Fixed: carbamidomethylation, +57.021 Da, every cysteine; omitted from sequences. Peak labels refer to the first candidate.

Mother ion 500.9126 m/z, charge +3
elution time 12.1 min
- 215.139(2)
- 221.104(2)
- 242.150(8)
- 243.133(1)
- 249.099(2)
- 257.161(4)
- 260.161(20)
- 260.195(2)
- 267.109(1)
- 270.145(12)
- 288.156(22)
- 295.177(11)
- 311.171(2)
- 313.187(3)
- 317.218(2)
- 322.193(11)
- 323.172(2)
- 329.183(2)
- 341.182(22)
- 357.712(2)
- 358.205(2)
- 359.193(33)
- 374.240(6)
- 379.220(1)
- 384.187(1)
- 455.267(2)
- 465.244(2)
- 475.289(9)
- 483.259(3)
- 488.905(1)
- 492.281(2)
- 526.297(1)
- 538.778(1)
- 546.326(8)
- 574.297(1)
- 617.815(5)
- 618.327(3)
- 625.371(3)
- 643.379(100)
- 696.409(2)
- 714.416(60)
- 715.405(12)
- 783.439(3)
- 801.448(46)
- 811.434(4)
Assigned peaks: 379.220 (y5²⁺), 465.244 (y7²⁺), 538.778 (y8²⁺), 574.297 (y9²⁺), 617.815 (y10²⁺), 267.109 (b2), 358.205 (y2-NH3), 249.099 (b2-H2O)
Peptide: EHSAFGDRPEK[Lactyl]R [unlikely, 35%] / other [likely, 65%]
Observed mass: 1499.716 Da

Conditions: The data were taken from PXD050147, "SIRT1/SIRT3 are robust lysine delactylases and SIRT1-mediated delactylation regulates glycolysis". Species: Homo sapiens. The sample: strain: HepG2; material: cells; health: hepatoblastoma; genotype: wild type; extract: lysine lactylation peptide enrichment (pan anti-Kla). The proteins were cleaved with trypsin. Fragmentation: HCD; instrument: Q Exactive HF.